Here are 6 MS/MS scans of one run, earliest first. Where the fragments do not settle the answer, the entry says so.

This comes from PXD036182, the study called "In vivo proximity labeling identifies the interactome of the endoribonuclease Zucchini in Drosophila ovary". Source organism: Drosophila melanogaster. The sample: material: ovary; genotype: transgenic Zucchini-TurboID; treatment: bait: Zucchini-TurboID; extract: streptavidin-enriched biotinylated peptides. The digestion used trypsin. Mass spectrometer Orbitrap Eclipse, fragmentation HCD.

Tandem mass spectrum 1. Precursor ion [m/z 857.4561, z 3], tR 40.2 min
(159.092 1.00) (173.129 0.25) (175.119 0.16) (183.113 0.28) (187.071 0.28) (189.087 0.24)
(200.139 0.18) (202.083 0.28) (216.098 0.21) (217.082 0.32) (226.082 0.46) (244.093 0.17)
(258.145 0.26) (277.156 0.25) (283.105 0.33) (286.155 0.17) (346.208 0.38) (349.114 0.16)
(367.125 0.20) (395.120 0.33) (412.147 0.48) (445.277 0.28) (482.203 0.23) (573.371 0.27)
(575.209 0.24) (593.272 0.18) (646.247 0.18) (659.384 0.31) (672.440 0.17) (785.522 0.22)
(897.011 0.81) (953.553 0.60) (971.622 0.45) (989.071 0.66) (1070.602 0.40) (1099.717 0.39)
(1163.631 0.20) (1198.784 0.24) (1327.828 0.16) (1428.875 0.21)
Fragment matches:
- y_3 +AQK, 346.208
- y_4 +V, 445.277
- y_5 +K, 573.371
- y_6 +V, 672.440
- y_7 +I, 785.522
- y_9 +SV, 971.622
- y_10 +K, 1099.717
- y_11 +V, 1198.784
- y_12 +E, 1327.828
- y_13 +T, 1428.875
- y_16^2 +SNY, 897.011
- y_17^2 +L, 953.553
- y_18^2 +A, 989.071
- y_19^2 +Y, 1070.602
- y_21^2 +GE, 1163.631
- b_2 +EN, 244.093
- y_2-NH3, 258.145
- b_2-H2O, 226.082
- b_3-H2O, 283.105
- b_4-H2O, 412.147
- b_5-H2O, 575.209
- b_6-H2O, 646.247
- a_2, 216.098
- GE internal, 187.071
- SN internal, 202.083
Suggested sequence: ENGEYALSNYTEVKSVIVKVAQK as its M+1 isotope
Confidence: firm, 99%
Competing matches: none
Mods: none | Theoretical neutral mass: 2568.3435 Da

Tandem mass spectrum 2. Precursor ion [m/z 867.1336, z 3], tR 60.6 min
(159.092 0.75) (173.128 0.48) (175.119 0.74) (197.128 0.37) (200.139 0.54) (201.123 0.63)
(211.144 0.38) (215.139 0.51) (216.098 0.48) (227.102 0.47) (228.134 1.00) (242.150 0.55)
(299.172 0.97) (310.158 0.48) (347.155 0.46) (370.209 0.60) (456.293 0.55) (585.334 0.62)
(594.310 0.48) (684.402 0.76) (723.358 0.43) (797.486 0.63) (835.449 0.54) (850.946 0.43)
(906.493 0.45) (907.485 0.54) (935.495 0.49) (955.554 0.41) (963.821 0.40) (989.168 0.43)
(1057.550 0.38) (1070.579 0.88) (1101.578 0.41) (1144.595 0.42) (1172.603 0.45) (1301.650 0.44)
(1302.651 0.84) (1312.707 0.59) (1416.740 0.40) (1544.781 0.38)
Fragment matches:
- y_1 +R, 175.119
- y_4 +IPA, 456.293
- y_5 +E, 585.334
- y_6 +V, 684.402
- y_7 +L, 797.486
- y_9 +SA, 955.554
- y_10 +D, 1070.579
- y_12 +EL, 1312.707
- b_2 +QS, 216.098
- immonium W, 159.092
Suggested sequence: QSVETLKSWNIELDSALVEIPAR as its M+1 isotope
Confidence: good, 90%
Competing matches: none
Mods: none | Theoretical neutral mass: 2597.3701 Da | Organism: Drosophila melanogaster

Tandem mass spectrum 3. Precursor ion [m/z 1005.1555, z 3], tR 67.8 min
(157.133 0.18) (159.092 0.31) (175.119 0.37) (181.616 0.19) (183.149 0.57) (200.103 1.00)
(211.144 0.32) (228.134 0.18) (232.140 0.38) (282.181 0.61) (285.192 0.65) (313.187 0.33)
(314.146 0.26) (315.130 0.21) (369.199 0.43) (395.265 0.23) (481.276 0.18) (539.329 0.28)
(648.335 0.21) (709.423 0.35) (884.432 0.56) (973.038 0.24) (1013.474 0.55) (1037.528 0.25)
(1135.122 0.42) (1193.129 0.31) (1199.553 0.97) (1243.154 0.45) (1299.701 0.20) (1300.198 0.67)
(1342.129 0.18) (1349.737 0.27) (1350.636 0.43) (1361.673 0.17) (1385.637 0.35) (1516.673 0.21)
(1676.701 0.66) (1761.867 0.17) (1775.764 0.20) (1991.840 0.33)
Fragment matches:
- y_1 +R, 175.119
- y_2 +G, 232.140
- y_3 +H, 369.199
- y_8, 884.432
- y_9 +E, 1013.474
- y_10 +W, 1199.553
- y_11 +W, 1385.637
- y_12 +M, 1516.673
- y_13 +C(+57.02), 1676.701
- y_14 +V, 1775.764
- y_16 +SE, 1991.840
- y_23^2, 1350.636
- b_3 +AGA, 200.103
- b_4 +I, 313.187
- y_23-NH3^2, 1342.129
- a_4, 285.192
- IP-CO internal, 183.149
- IP internal, 211.144
- AIP internal, 282.181
- AIPI internal, 395.265
- immonium W, 159.092
Suggested sequence: AGAIPIALTNVSEVC(+57.02)MWWESNNTVHGR as its M+1 isotope
Confidence: firm, 99%
Competing matches: none
Mods: carbamidomethylation on C15 | Theoretical neutral mass: 3011.4382 Da | Organism: Drosophila melanogaster

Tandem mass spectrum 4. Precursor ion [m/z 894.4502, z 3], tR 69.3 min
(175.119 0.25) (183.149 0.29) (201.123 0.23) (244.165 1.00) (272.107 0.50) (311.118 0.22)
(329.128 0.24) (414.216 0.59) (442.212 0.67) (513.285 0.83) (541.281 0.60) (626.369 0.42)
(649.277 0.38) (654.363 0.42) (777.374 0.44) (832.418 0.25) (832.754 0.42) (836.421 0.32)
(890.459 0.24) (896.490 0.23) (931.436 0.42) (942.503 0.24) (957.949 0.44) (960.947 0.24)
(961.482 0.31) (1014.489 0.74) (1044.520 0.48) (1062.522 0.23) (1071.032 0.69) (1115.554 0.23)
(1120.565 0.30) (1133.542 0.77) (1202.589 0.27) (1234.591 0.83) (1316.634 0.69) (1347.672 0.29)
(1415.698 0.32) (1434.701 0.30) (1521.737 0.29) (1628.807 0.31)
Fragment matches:
- y_2 +PK, 244.165
- y_5 +NC(+57.02)M, 649.277
- y_6 +K, 777.374
- y_7 +L, 890.459
- y_10 +GDA, 1133.542
- y_11 +T, 1234.591
- y_12 +L, 1347.672
- y_13 +S, 1434.701
- y_14 +S, 1521.737
- y_17^2 +ETY, 957.949
- y_18^2 +L, 1014.489
- y_19^2 +L, 1071.032
- y_20^2 +V, 1120.565
- b_2 +C(+39.99)K, 272.107
- b_3 +G, 329.128
- b_4 +L, 442.212
- b_5 +V, 541.281
- b_6 +L, 654.363
- b_8 +LE, 896.490
- y_19-NH3^2, 1062.522
- b_3-H2O, 311.118
- a_4, 414.216
- a_5, 513.285
- a_6, 626.369
- SL internal, 201.123
Suggested sequence: C(+39.99)KGLVLLETYSSLTGDALKNC(+57.02)MPK
Confidence: fair, 75%
Competing matches: none

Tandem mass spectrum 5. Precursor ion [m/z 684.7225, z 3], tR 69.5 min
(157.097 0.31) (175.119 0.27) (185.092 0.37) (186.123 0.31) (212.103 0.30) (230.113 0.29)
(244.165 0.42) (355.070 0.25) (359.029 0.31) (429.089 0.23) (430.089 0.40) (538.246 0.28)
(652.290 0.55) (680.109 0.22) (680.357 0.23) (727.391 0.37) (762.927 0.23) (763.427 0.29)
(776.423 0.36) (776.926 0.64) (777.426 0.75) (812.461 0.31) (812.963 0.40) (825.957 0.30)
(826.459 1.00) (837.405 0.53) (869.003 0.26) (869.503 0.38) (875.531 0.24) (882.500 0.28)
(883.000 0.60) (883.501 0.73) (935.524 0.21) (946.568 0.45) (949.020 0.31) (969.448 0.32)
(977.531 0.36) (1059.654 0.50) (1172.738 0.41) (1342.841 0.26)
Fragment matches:
- y_2 +PK, 244.165
- y_7, 875.531
- y_8 +A, 946.568
- y_9 +I, 1059.654
- y_10 +L, 1172.738
- y_12 +GL, 1342.841
- b_2 +(+57.02)-AT, 230.113
- b_2-H2O, 212.103
Suggested sequence: (+57.02)-ATYAVM(+15.99)GLLIAYQVLKPK
Confidence: speculative, 35%
Competing matches: none

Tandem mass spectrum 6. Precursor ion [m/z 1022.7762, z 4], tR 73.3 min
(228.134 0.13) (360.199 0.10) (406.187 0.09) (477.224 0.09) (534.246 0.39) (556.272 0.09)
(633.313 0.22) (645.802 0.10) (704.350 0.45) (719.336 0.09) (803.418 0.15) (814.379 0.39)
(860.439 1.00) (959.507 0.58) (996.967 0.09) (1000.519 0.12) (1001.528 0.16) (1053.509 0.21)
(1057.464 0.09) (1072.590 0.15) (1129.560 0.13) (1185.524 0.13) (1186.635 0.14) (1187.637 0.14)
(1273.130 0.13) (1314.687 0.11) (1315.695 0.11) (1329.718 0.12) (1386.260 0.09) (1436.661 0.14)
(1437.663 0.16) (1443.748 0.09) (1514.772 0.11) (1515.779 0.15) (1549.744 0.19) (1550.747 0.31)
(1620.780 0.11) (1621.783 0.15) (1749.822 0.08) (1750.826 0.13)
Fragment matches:
- y_3 +GQR, 360.199
- y_7, 814.379
- y_9 +NE, 1057.464
- y_11 +GA, 1185.524
- y_24^2, 1273.130
- b_12, 1443.748
- b_24^2, 1329.718
- b_25^2 +L, 1386.260
Suggested sequence: LEDFQRVININTVGTFNVIRLSAGLMGANEPNQDGQR as its M+1 isotope
Confidence: good, 90%
Competing matches: none
Mods: none | Theoretical neutral mass: 4086.0705 Da | Organism: Drosophila melanogaster